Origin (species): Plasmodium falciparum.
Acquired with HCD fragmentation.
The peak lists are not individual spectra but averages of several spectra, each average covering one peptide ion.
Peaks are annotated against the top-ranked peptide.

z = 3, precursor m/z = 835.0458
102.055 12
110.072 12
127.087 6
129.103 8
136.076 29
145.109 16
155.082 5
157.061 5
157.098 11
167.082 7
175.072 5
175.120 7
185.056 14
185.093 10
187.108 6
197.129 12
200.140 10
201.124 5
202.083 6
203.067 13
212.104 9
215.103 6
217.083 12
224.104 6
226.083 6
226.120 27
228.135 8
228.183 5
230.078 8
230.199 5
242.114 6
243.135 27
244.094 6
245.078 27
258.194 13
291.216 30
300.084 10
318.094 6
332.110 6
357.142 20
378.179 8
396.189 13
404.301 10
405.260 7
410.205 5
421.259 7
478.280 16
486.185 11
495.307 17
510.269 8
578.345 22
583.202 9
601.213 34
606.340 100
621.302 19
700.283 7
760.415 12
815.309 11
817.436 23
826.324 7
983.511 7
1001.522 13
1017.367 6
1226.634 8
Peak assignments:
* 258.194 = b1 +[iTRAQ4plex]-L
* 421.259 = b2 +Y
* 478.280 = b3 +G
* 606.340 = b4 +Q
* 760.415 = b6 +PG
* 817.436 = b7 +G
* 1001.522 = b9 +PS
* 1226.634 = b11 +PQ
* 243.135 = y2-18
* 983.511 = b9-18
* 230.199 = a1
* 578.345 = a4
* 212.104 = internal PGG
* 224.104 = internal GPS-18
* 242.114 = internal GPS
* 300.084 = internal DSD-18
* 318.094 = internal DSD
* 332.110 = internal SDE
* 357.142 = internal PSGD
* 396.189 = internal PGGPS
* 410.205 = internal PSPQ
* 486.185 = internal PSGDE
* 601.213 = internal PSGDED
* 102.055 = imm E
* 136.076 = imm Y
* 145.109 = tag ion
Suggested sequence: [iTRAQ4plex]-LYGQPGGPSPQPSGDEDVDSDEL - 0.90
Modified residues: an iTRAQ 4-plex tag on the N-terminus | Chemical formula: C103[13C]3H159N26[15N]O43 | Share of listed intensity explained: 53%